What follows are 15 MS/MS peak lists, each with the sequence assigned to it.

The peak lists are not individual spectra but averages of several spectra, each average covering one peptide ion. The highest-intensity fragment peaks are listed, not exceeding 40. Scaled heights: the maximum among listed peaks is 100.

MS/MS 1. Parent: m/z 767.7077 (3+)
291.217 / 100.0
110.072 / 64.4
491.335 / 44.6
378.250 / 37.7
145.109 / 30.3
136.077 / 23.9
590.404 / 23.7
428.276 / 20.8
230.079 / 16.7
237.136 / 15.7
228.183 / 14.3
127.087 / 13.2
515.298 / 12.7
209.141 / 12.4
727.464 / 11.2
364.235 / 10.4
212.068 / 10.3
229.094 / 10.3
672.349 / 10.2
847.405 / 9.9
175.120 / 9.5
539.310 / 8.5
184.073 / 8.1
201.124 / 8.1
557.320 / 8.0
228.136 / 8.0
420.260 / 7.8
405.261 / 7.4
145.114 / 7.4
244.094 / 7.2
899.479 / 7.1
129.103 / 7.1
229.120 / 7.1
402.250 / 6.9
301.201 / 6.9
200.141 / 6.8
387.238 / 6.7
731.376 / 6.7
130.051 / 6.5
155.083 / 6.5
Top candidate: [iTRAQ4plex]-LEQSEDLDNDVNLDEHK[iTRAQ4plex]
Reliability: high
Next best: none
Explained peaks: H immonium at 110.07, tag ion at 145.11, y1 at 291.22, b2 at 387.24, y2 at 428.28, b3 at 515.30, y3-H2O at 539.31, y3 at 557.32, y4 at 672.35, b5 at 731.38, y6 at 899.48

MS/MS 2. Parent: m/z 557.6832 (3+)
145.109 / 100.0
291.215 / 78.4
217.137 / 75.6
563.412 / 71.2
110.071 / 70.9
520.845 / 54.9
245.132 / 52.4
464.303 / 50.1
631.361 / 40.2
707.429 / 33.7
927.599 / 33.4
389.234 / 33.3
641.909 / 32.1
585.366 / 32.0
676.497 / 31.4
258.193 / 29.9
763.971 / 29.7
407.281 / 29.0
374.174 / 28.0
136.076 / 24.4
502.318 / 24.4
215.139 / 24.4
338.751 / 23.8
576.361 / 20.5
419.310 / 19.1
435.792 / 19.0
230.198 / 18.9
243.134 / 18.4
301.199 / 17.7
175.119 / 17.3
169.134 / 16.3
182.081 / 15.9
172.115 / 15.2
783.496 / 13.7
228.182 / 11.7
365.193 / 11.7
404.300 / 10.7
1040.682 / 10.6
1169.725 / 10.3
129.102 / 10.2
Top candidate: [iTRAQ4plex]-IMIEIGGHIK[iTRAQ4plex]K[iTRAQ4plex]
Reliability: high
Next best: none
Explained peaks: H immonium at 110.07, tag ion at 145.11, internal IE-CO at 215.14, internal MI-CO at 217.14, a1 at 230.20, internal IE at 243.13, internal MI at 245.13, b1 at 258.19, y1 at 291.22, y3^2 at 338.75, internal IGGH at 365.19, internal MIE at 374.17, b2 at 389.23, y4^2 at 407.28, y5^2 at 435.79, y6^2 at 464.30, b3 at 502.32, y7^2 at 520.85, y2 at 563.41, y8-H2O^2 at 576.36, y8^2 at 585.37, b4 at 631.36, y9^2 at 641.91, y3 at 676.50, y10^2 at 707.43, y6 at 927.60, y7 at 1040.68, y8 at 1169.73

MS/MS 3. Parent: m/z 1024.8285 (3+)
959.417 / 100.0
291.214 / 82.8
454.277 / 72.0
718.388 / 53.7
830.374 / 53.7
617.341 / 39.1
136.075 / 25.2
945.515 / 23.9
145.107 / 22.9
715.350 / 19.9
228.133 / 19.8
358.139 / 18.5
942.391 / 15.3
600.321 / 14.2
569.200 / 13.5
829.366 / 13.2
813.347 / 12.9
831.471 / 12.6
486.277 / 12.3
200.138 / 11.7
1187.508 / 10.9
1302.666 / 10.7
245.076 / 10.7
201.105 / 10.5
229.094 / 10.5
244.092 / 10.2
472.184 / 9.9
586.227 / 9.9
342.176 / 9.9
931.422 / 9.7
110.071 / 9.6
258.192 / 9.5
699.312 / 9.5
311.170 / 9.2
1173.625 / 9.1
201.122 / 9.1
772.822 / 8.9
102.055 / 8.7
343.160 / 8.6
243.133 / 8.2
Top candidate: [iTRAQ4plex]-LNNNDDEPMENNLLEDINITYYK[iTRAQ4plex]
Reliability: high
Next best: none
Explained peaks: E immonium at 102.06, Y immonium at 136.08, tag ion at 145.11, internal NL-CO at 200.14, internal NL at 228.13, internal NN at 229.09, internal LE at 243.13, internal EN at 244.09, internal DE at 245.08, b1 at 258.19, y1 at 291.21, internal NNL at 342.18, internal DIN at 343.16, internal EPM at 358.14, y2 at 454.28, internal PMEN at 472.18, b3 at 486.28, internal PMENN at 586.23, b4 at 600.32, y3 at 617.34, internal PMENNL at 699.31, b5 at 715.35, y4 at 718.39, b6-NH3 at 813.35, b6 at 830.37, y5 at 831.47, a7 at 931.42, b7-NH3 at 942.39, y6 at 945.52, b7 at 959.42, y8 at 1173.63, b9 at 1187.51, y9 at 1302.67

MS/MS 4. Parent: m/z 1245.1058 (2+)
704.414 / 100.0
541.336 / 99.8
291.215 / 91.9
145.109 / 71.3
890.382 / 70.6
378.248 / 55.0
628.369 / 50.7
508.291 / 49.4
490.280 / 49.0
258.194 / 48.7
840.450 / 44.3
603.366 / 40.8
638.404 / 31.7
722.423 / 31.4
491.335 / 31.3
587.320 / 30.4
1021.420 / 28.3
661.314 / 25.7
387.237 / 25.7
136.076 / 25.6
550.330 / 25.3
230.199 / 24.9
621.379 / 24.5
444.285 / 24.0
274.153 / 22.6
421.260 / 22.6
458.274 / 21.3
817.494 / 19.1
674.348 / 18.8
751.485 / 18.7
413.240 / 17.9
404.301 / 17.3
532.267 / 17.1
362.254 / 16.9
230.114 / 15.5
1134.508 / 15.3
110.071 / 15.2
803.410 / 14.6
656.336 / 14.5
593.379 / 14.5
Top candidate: [iTRAQ4plex]-LC[Carbamidomethyl]NENDMINNDNFLFLSK[iTRAQ4plex]
Reliability: high
Next best: none
Explained peaks: tag ion at 145.11, a1 at 230.20, b1 at 258.19, y1 at 291.22, y2 at 378.25, y3 at 491.34, b3 at 532.27, y4-NH3 at 621.38, y4 at 638.40, b4 at 661.31, y5 at 751.49, b6 at 890.38, b7 at 1021.42, b8 at 1134.51

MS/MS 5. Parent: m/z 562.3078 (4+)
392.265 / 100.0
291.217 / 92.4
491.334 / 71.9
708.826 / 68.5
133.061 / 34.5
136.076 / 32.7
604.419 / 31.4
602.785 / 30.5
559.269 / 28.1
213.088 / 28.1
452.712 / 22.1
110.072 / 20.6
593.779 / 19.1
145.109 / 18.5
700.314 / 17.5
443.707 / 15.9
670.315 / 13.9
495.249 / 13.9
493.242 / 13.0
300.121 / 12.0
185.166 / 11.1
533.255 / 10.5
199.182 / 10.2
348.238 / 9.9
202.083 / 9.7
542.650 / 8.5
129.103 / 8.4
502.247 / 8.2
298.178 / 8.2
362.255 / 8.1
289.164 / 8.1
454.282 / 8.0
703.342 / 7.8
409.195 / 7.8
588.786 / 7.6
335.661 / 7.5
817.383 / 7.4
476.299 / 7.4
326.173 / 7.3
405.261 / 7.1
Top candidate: [iTRAQ4plex]-IC[Carbamidomethyl]DHFSVNSPDILIVTK[iTRAQ4plex]
Reliability: high
Next best: none
Explained peaks: H immonium at 110.07, tag ion at 145.11, internal NS at 202.08, internal PD at 213.09, y1 at 291.22, internal SPD at 300.12, internal PDI at 326.17, b4^2 at 335.66, y2 at 392.27, b5^2 at 409.20, b6-H2O^2 at 443.71, b6^2 at 452.71, y3 at 491.33, b7-H2O^2 at 493.24, b7^2 at 502.25, b3 at 533.26, b8^2 at 559.27, b9-H2O^2 at 593.78, b9^2 at 602.79, y4 at 604.42, b4 at 670.32, b11-NH3^2 at 700.31, b11^2 at 708.83, b5 at 817.38

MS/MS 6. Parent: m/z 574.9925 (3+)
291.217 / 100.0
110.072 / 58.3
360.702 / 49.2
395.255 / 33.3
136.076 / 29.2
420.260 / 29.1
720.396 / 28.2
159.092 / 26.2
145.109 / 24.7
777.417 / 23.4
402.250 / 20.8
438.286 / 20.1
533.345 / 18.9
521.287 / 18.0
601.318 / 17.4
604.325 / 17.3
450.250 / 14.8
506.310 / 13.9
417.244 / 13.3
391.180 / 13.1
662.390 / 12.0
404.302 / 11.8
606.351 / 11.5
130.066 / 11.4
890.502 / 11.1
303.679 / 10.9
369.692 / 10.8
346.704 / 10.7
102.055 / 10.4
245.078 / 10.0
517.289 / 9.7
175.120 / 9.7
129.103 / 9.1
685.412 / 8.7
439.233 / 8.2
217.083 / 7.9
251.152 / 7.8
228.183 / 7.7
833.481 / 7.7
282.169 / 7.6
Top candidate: [iTRAQ4plex]-HLPNNLLDELEK[iTRAQ4plex]
Reliability: high
Next best: none
Explained peaks: E immonium at 102.06, H immonium at 110.07, tag ion at 145.11, internal DE-CO at 217.08, internal DE at 245.08, b1 at 282.17, y1 at 291.22, b4^2 at 303.68, b5^2 at 360.70, b2 at 395.26, y2-H2O at 402.25, b6^2 at 417.24, y2 at 420.26, internal LPNN at 439.23, y3 at 533.35, b4 at 606.35, y4 at 662.39, b5 at 720.40, y5 at 777.42, b6 at 833.48, y6 at 890.50

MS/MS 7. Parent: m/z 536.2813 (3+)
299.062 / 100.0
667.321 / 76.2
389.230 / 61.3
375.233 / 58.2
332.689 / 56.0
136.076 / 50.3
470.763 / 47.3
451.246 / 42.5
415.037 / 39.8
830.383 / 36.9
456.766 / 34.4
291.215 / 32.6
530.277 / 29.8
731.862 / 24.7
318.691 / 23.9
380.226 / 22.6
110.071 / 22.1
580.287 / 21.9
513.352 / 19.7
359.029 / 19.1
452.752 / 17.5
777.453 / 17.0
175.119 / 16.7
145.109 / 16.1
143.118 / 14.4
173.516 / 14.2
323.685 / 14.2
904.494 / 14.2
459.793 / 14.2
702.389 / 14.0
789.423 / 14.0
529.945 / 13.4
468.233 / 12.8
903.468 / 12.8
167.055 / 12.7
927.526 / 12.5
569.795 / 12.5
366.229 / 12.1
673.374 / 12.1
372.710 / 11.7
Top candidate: [iTRAQ4plex]-K[iTRAQ4plex]C[Carbamidomethyl]SLYSEC[Carbamidomethyl]K[iTRAQ4plex]
Reliability: high
Next best: none
Explained peaks: Y immonium at 136.08, tag ion at 145.11, y1 at 291.22, b3-H2O^2 at 323.69, b3^2 at 332.69, b4-H2O^2 at 380.23, b4^2 at 389.23, y2 at 451.25, b5^2 at 470.76, precursor-H2O^3 at 530.28, b7-H2O^2 at 569.80, y3 at 580.29, y4 at 667.32, b4 at 777.45, y5 at 830.38

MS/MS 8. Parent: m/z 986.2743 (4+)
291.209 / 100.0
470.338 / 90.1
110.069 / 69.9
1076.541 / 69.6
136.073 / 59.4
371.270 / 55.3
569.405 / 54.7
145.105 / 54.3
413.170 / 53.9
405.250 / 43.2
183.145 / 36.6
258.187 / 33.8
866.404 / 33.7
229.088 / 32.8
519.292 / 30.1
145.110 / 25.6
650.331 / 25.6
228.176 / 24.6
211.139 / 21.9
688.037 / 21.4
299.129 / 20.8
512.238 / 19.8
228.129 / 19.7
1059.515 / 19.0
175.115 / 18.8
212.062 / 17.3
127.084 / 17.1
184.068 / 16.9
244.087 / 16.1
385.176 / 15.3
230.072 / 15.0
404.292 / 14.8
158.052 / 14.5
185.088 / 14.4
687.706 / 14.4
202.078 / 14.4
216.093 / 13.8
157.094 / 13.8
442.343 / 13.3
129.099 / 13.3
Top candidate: [iTRAQ4plex]-LIVVLNDENNSK[iTRAQ4plex]LNHSYIPSNNVPLSEMNNK[iTRAQ4plex]
Reliability: fairly high
Next best: none
Explained peaks: H immonium at 110.07, Y immonium at 136.07, tag ion at 145.11, internal PS-CO at 157.09, internal IP-CO at 183.15, internal NS-H2O at 184.07, internal PS at 185.09, internal NS at 202.08, internal IP at 211.14, internal EN-CO at 216.09, internal LN at 228.13, internal NN at 229.09, internal ND at 230.07, internal EN at 244.09, b1 at 258.19, y1 at 291.21, internal PSN at 299.13, b2 at 371.27, y2 at 405.25, internal PSNN at 413.17, a3 at 442.34, b3 at 470.34, internal PSNNV at 512.24, y3 at 519.29, b4 at 569.41, y4 at 650.33, y6 at 866.40, y8-NH3 at 1059.52, y8 at 1076.54

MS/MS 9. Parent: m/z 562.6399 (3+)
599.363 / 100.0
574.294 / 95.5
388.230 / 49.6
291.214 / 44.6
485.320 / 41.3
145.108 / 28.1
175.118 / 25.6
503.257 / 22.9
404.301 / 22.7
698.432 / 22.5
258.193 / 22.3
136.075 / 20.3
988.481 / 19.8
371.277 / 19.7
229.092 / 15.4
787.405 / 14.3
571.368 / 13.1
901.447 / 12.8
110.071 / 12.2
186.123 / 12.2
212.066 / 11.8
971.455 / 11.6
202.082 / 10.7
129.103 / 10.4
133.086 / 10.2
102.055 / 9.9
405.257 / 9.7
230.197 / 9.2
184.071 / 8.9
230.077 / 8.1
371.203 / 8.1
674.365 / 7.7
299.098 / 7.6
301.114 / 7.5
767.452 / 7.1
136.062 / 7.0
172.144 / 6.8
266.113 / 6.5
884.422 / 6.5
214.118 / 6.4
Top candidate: [iTRAQ4plex]-IINNVSNNVADNVR
Reliability: high
Next best: none
Explained peaks: tag ion at 145.11, y1 at 175.12, internal SN-H2O at 184.07, internal NV-CO at 186.12, internal SN at 202.08, internal NV at 214.12, internal NN at 229.09, internal DN at 230.08, a1 at 230.20, b1 at 258.19, internal ADN at 301.11, y3-NH3 at 371.20, b2 at 371.28, y3 at 388.23, b3 at 485.32, y4 at 503.26, a4 at 571.37, y5 at 574.29, b4 at 599.36, b5 at 698.43, b6-H2O at 767.45, y7 at 787.41, y8-NH3 at 884.42, y8 at 901.45, y9-NH3 at 971.46, y9 at 988.48

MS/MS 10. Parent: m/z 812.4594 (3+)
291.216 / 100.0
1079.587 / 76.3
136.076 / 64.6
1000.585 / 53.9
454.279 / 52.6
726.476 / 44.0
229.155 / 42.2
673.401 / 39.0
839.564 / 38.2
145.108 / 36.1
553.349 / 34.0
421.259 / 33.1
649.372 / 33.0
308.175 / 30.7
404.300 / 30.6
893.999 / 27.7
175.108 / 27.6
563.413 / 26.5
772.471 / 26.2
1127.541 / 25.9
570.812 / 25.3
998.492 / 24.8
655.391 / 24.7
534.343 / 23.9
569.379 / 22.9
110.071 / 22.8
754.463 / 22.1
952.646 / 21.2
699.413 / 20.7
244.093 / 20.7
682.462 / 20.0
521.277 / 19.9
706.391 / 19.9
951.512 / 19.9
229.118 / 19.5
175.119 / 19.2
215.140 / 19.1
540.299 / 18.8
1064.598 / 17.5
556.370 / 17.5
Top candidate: [iTRAQ4plex]-ITLNSVLDVSGLPSDNIVYK[iTRAQ4plex]
Reliability: fairly high
Next best: none
Explained peaks: Y immonium at 136.08, tag ion at 145.11, internal TL at 215.14, internal LD at 229.12, y1 at 291.22, y2 at 454.28, y8^2 at 540.30, y3 at 553.35, b5-H2O at 655.39, b5 at 673.40, b6-H2O at 754.46, b6 at 772.47, b8 at 1000.59, y8 at 1079.59

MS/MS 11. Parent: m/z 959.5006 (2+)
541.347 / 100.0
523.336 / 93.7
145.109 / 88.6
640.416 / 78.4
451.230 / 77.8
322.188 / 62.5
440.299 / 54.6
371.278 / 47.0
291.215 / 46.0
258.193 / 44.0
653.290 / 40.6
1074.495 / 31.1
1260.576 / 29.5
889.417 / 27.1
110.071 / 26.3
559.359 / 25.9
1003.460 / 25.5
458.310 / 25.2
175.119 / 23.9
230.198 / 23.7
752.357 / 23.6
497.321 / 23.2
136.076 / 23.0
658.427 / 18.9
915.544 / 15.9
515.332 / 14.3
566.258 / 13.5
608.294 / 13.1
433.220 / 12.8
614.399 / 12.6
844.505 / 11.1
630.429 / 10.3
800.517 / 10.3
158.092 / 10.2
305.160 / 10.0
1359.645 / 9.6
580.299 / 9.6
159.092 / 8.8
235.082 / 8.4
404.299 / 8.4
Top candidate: [iTRAQ4plex]-ILSTVWANHVSDEFR
Reliability: high
Next best: none
Explained peaks: H immonium at 110.07, tag ion at 145.11, y1-NH3 at 158.09, W immonium at 159.09, y1 at 175.12, a1 at 230.20, b1 at 258.19, y2-NH3 at 305.16, y2 at 322.19, b2 at 371.28, y3-H2O at 433.22, b3-H2O at 440.30, y3 at 451.23, b3 at 458.31, b4-H2O at 541.35, b4 at 559.36, y4 at 566.26, a5 at 630.43, b5-H2O at 640.42, y5 at 653.29, b5 at 658.43, y6 at 752.36, b6 at 844.51, y7 at 889.42, b7 at 915.54, y8 at 1003.46, y9 at 1074.50, y10 at 1260.58, y11 at 1359.65

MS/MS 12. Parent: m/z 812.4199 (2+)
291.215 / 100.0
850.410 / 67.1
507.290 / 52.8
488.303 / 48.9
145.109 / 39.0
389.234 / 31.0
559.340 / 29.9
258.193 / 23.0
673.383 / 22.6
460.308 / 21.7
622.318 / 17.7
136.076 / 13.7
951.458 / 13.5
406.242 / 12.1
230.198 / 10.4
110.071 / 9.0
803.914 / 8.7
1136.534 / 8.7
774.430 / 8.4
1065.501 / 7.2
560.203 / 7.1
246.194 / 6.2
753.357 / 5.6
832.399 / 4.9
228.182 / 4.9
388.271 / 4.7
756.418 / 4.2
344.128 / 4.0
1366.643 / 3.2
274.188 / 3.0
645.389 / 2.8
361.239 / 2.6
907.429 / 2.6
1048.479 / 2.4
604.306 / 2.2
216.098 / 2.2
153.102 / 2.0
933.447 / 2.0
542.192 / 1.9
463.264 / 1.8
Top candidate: [iTRAQ4plex]-IMVANTPMDTDK[iTRAQ4plex]
Reliability: high
Next best: none
Explained peaks: tag ion at 145.11, internal NT at 216.10, a1 at 230.20, b1 at 258.19, y1-NH3 at 274.19, y1 at 291.22, internal PMD at 344.13, a2 at 361.24, b2 at 389.23, y2 at 406.24, a3 at 460.31, b3 at 488.30, y3 at 507.29, b4 at 559.34, internal PMDTD at 560.20, y4-H2O at 604.31, y4 at 622.32, a5 at 645.39, b5 at 673.38, y5 at 753.36, b6-H2O at 756.42, b6 at 774.43, precursor-NH3^2 at 803.91, y6-H2O at 832.40, y6 at 850.41, y7-H2O at 933.45, y7 at 951.46, y8-NH3 at 1048.48, y8 at 1065.50, y9 at 1136.53, y11 at 1366.64

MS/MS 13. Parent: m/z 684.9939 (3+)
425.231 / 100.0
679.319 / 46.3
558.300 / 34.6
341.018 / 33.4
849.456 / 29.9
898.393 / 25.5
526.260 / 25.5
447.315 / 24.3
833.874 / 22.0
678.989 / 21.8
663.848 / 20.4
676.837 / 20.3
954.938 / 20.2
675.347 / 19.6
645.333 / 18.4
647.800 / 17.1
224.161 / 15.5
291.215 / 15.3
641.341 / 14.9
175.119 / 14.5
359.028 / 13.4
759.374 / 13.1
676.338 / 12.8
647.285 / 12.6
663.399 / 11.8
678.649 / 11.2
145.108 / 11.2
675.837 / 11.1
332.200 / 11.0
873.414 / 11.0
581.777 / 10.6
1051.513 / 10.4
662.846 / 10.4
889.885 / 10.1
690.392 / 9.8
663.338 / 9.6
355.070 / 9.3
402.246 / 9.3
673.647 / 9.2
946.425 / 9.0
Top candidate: [iTRAQ4plex]-IEGNSNNESDGESEK[iTRAQ4plex]R
Reliability: high
Next best: none
Explained peaks: tag ion at 145.11, y1 at 175.12, y2^2 at 224.16, y4^2 at 332.20, internal EK[iTRAQ4plex] at 402.25, y6^2 at 425.23, y2 at 447.32, y8^2 at 526.26, b4 at 558.30, y9-H2O^2 at 581.78, b5 at 645.33, y10^2 at 647.80, precursor-H2O^3 at 678.99, precursor-NH3^3 at 679.32, b6 at 759.37, y14^2 at 833.87, y6 at 849.46, b7 at 873.41, y15-NH3^2 at 889.89, y15^2 at 898.39, y8 at 1051.51

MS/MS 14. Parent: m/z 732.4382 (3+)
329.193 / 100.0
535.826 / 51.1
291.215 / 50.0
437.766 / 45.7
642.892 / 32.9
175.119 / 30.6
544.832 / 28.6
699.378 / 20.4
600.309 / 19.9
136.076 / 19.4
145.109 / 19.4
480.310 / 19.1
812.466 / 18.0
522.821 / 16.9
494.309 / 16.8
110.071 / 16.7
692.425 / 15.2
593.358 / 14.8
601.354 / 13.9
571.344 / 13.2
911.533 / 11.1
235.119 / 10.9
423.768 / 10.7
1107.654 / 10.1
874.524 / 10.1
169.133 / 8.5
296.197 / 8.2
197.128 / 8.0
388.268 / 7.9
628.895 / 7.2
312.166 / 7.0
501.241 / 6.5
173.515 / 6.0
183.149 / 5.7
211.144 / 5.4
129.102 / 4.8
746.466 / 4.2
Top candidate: [iTRAQ4plex]-ISK[iTRAQ4plex]EQITPVVLVVGDPGR
Reliability: high
Next best: none
Explained peaks: tag ion at 145.11, internal PV-CO at 169.13, y1 at 175.12, internal PV at 197.13, internal PVV at 296.20, y3-NH3 at 312.17, y3 at 329.19, b5^2 at 437.77, b6^2 at 494.31, y5 at 501.24, b7-H2O^2 at 535.83, b7^2 at 544.83, b8^2 at 593.36, y6 at 600.31, b9^2 at 642.89, b10^2 at 692.43, y7 at 699.38, b4 at 746.47, y8 at 812.47, b5 at 874.52, y9 at 911.53, y11 at 1107.65

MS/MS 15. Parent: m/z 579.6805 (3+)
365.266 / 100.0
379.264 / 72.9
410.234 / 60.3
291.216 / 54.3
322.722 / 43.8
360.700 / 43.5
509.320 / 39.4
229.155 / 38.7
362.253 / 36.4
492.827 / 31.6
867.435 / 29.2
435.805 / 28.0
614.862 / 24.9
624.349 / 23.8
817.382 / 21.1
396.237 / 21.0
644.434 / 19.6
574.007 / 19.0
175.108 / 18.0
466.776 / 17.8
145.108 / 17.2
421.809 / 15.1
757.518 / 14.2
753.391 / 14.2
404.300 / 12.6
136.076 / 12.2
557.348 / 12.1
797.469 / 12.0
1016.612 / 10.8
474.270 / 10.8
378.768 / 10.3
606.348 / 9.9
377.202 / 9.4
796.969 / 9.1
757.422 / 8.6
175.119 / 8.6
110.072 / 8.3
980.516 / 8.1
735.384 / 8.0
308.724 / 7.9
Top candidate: [iTRAQ4plex]-LK[iTRAQ4plex]NILNEDFAK[iTRAQ4plex]
Reliability: high
Next best: none
Explained peaks: tag ion at 145.11, y1 at 291.22, b3^2 at 322.72, y2 at 362.25, y5^2 at 377.20, b4^2 at 379.26, b5^2 at 435.81, b6^2 at 492.83, y3 at 509.32, b7^2 at 557.35, precursor-NH3^3 at 574.01, b8^2 at 614.86, y4 at 624.35, b3 at 644.43, y5-H2O at 735.38, y5 at 753.39, b4 at 757.52, y6 at 867.44, y7 at 980.52

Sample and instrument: This sample is of Plasmodium falciparum origin. Frag. method: HCD.